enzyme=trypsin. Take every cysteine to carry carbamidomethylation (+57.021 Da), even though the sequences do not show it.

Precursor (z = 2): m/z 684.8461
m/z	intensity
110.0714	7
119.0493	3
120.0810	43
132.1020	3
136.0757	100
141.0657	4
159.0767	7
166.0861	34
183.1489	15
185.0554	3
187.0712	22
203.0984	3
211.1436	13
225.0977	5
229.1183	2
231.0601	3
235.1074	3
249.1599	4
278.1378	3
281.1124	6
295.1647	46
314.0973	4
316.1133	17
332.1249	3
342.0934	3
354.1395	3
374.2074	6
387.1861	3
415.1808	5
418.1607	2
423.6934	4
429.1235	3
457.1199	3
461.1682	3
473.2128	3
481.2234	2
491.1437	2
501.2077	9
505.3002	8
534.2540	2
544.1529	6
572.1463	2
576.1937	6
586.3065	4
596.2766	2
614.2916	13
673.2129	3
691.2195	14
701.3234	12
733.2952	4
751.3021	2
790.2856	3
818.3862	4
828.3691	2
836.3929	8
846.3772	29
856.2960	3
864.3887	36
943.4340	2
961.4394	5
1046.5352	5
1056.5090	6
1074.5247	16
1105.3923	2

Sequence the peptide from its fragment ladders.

Taking the precursor at m/z 684.8461 with its charge of 2+, we get a neutral mass of 1367.678 Da.

y series, C-terminal end first, starting from the mass of water plus a proton (19.018):
y1 132.1020: +113.0842 = L/I
y2 295.1647: +163.0627 = Y
y4 505.3002: +210.1355 = a gap that may be L/I + P (this step gives no order)
From the end of the y ladder to the whole peptide (MH+): 863.38 = residues left unassigned

b series, read from the N-terminus, starting from a proton (1.007):
b2 225.0977: +224.0904 = a gap that may be H + S (this step gives no order)
b3 354.1395: +129.0418 = E
b4 501.2077: +147.0682 = F
b5 614.2916: +113.0839 = L/I
b6 701.3234: +87.0318 = S
b7 864.3887: +163.0653 = Y
b8 961.4394: +97.0507 = P
b9 1074.5247: +113.0853 = L/I
Gap between the last b ion and the whole peptide (MH+, less water): 276.15 = a gap that may be L/I + Y (this step gives no order)

Result: [gap 224.0904]EFLSYPLYL, incomplete where a mass is shown. Leu and Ile weigh the same, so both are written L.

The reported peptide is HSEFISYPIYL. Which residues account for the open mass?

The gap of 224.0904 is HS, calculated 224.091.
Calculated mass 1367.676 Da; observed 1367.678 Da.

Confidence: 0.99
Peak identities: 110.0714 = imm. H, 120.0810 = imm. F, 132.1020 = y1, 136.0757 = imm. Y, 183.1489 = internal-PI-CO, 211.1436 = internal-PI, 225.0977 = b2, 295.1647 = y2, 354.1395 = b3, 374.2074 = internal-YPI, 423.6934 = b7-H2O^2, 473.2128 = a4, 481.2234 = b8^2, 501.2077 = b4, 505.3002 = y4, 596.2766 = b5-H2O, 614.2916 = b5, 701.3234 = b6, 836.3929 = a7, 846.3772 = b7-H2O, 864.3887 = b7, 943.4340 = b8-H2O, 961.4394 = b8, 1046.5352 = a9, 1056.5090 = b9-H2O, 1074.5247 = b9